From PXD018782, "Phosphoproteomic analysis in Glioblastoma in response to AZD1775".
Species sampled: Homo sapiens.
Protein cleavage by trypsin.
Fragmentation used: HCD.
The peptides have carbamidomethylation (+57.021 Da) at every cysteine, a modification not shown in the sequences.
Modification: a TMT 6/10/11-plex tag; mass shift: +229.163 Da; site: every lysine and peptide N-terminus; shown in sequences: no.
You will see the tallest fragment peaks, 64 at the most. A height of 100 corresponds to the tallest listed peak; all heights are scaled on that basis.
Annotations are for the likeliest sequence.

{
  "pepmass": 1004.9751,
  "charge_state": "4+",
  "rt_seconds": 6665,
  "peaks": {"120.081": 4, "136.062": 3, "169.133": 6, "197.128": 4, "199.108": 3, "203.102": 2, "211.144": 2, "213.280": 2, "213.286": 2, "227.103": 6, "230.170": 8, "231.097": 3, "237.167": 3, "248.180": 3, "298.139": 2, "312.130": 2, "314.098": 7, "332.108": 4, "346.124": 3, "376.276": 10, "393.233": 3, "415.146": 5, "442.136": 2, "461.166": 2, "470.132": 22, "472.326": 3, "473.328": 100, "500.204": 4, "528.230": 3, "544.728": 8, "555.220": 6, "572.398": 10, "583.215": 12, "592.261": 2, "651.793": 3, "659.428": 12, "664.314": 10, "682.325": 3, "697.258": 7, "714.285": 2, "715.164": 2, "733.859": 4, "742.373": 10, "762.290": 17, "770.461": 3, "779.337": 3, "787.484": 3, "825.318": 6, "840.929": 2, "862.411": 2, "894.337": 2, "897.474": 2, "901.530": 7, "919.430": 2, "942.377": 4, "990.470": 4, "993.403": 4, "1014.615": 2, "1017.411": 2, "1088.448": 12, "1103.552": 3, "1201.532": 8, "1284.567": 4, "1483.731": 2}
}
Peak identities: 120.08 -> imm F | 169.13 -> int PV-28 | 197.13 -> int PV | 199.11 -> int PT | 203.10 -> int TE-28 | 211.14 -> int LP | 227.10 -> int PE | 230.17 -> intact tag | 231.10 -> int TE | 237.17 -> y2^2+ | 314.10 -> int EDS-18 | 332.11 -> int EDS | 346.12 -> int TED | 376.28 -> y1 | 393.23 -> b1 | 470.13 -> int PEY(ph) | 473.33 -> y2 | 572.40 -> y3 | 583.22 -> int PEY(ph)I | 659.43 -> y4 | 664.31 -> b4-98 | 697.26 -> int PEY(ph)IN | 733.86 -> y10-17^2+ | 742.37 -> y10^2+ | 762.29 -> b4 | 770.46 -> y5-17 | 779.34 -> int PVPEY(ph)I | 787.48 -> y5 | 825.32 -> int PEY(ph)INQ | 862.41 -> b6-98 | 901.53 -> y6 | 919.43 -> b7-98 | 942.38 -> b6-18 | 990.47 -> b8-98 | 1014.62 -> y7 | 1017.41 -> b7 | 1088.45 -> b8 | 1103.55 -> b9-98 | 1201.53 -> b9 | 1284.57 -> b10-18 | 1483.73 -> y10
Proposed sequence: YSS(ph)DPTGALTEDSIDDTFLPVPEY(ph)INQSVPK
How sure: 45%
Also possible: YS(ph)SDPTGALTEDSIDDTFLPVPEY(ph)INQSVPK, probability 45%
From protein: Epidermal growth factor receptor (EGFR, P00533); Organism: Homo sapiens